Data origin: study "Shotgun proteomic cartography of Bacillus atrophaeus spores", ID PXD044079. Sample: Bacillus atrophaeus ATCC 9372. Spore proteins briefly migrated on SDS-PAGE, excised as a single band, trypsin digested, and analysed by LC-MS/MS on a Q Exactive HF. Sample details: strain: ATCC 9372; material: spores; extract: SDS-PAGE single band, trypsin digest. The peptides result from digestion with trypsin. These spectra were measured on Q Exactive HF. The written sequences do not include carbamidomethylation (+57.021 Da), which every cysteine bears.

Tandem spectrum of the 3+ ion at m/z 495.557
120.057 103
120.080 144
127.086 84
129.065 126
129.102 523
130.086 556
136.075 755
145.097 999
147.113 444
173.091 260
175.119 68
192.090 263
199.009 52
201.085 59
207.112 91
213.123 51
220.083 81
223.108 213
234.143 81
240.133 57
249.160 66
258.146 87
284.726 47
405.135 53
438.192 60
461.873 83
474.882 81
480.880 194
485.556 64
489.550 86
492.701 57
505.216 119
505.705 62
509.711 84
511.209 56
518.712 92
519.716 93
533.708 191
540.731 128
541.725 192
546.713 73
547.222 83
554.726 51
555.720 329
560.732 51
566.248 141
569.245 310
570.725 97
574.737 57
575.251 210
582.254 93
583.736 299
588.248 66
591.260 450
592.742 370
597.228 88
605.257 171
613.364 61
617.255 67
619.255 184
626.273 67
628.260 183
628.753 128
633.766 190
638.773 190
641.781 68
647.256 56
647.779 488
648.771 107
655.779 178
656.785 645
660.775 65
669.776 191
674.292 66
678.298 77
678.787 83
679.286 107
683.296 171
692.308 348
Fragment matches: no ion series assigned
Putative peptide: none found